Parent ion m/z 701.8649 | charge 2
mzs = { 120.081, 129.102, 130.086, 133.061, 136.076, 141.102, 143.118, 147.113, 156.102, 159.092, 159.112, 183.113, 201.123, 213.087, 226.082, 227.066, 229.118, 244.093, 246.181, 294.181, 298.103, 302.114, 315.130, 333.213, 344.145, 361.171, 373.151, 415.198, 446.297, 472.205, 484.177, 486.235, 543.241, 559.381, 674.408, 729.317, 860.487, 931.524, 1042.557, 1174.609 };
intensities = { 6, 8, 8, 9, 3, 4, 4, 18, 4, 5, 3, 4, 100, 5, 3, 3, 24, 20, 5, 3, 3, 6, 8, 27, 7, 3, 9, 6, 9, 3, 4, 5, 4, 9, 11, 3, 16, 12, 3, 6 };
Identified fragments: 147.113 [y1+ +K], 246.181 [y2+ +V], 333.213 [y3+ +S], 446.297 [y4+ +I], 559.381 [y5+ +L], 674.408 [y6+ +D], 860.487 [y7+ +W], 931.524 [y8+ +A], 1174.609 [y10+ +DQ], 229.118 [b2+ +DI], 344.145 [b3+ +D], 472.205 [b4+ +Q], 543.241 [b5+ +A], 729.317 [b6+ +W], 129.102 [y1-H2O+], 130.086 [y1-NH3+], 1042.557 [y9-NH3+], 201.123 [a2+], 244.093 [int(DQ)], 302.114 [int(WD)], 315.130 [int(DQA)], 373.151 [int(AWD)], 415.198 [int(WDL)], 486.235 [int(AWDL)], 159.092 [imm. W]
Call: DIDQAWDLISVK
ID confidence: firm
Modifications: none; Molecular formula: C63H99N15O21; Calculated mass: 1401.7140 Da; Bond coverage: 10 of 11; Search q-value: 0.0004; Precursor neutral mass: 1401.715 Da

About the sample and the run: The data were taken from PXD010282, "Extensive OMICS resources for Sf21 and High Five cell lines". Species in the dataset: Spodoptera frugiperda and Trichoplusia ni. Sample details: strain: Sf21; material: cells; extract: tryptic peptides, high pH reversed-phase prefractionated; method: MaxQuant Andromeda peak list, HCD FTMS. Protein cleavage by trypsin. Processing: isotope clusters collapsed and converted to charge 1; other peaks left as measured.